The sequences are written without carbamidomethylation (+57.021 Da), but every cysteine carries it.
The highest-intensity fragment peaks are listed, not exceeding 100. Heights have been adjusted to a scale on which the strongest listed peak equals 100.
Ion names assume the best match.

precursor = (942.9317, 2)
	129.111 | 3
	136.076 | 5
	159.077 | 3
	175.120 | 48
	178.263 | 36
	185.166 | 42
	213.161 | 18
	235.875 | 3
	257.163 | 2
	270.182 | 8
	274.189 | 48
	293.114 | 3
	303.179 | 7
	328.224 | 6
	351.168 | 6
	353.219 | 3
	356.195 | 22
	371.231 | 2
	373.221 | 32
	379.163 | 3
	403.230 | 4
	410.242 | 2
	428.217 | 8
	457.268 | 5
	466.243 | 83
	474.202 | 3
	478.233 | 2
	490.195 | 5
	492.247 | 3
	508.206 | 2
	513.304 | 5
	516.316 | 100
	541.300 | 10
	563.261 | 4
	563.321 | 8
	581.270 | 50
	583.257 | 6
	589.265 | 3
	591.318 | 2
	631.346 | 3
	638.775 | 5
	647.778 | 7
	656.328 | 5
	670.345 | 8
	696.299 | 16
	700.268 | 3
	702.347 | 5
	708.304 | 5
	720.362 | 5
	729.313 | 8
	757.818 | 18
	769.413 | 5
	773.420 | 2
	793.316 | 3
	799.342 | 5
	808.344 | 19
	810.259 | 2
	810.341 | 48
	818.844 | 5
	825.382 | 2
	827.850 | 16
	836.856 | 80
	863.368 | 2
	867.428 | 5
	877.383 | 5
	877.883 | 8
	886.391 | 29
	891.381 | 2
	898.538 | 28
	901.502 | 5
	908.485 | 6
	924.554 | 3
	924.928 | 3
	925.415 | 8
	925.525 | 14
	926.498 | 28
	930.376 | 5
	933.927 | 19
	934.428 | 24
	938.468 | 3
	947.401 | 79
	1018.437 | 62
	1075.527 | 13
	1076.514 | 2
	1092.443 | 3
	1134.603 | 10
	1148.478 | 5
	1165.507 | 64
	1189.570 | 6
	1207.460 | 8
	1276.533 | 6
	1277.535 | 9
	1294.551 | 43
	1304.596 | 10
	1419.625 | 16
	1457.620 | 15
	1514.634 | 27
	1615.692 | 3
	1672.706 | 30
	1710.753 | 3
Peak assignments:
y1	175.120
y2	303.179
y3	466.243
y4	581.270
y5	696.299
y6	810.341
y7	947.401
y8	1018.437
y9	1165.507
y9++	583.257
y10	1294.551
y10++	647.778
y11	1457.620
y11++	729.313
y12	1514.634
y12++	757.818
y13	1615.692
y13++	808.344
y14	1672.706
y14++	836.856
y15++	886.391
b2	213.161
b3	270.182
b4	371.231
b6	591.318
b7	720.362
b8	867.428
b9	938.468
b10	1075.527
b11	1189.570
b12	1304.596
b13	1419.625
b15	1710.753
y4-H2O	563.261
y6-NH3	793.316
y7-NH3	930.376
y9-NH3	1148.478
y10-H2O	1276.533
y10-NH3	1277.535
y10-H2O++	638.775
y13-H2O++	799.342
y14-H2O++	827.850
y15-H2O++	877.383
y15-NH3++	877.883
b4-H2O	353.219
b5-H2O	410.242
b7-H2O	702.347
a2	185.166
a6	563.321
prec-H2O++	933.927
prec-NH3++	934.428
int GT	159.077
int YE	293.114
int GTGY	379.163
immonium Y	136.076
Likeliest peptide: IVGTGYEFAHNDDYQR - secure, 99%
PTMs: none
Molecular formula: C83H117N23O28
Theoretical neutral mass: 1883.8438 Da
Intensity explained: 69%
Bond coverage: 15 of 15
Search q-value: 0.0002
Protein's organism: Rhizobium etli
Measured neutral mass: 1883.849 Da

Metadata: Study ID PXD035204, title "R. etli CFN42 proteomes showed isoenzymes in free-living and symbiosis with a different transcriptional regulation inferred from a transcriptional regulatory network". Taxonomy: Rhizobium etli CFN 42. Sample details: strain: CFN42; material: bacteroids from root nodules; setting: symbiosis with Phaseolus vulgaris; time: 18 days post-inoculation. Peptides were produced with trypsin as the protease. The instrument was LTQ, and the fragmentation method was HCD.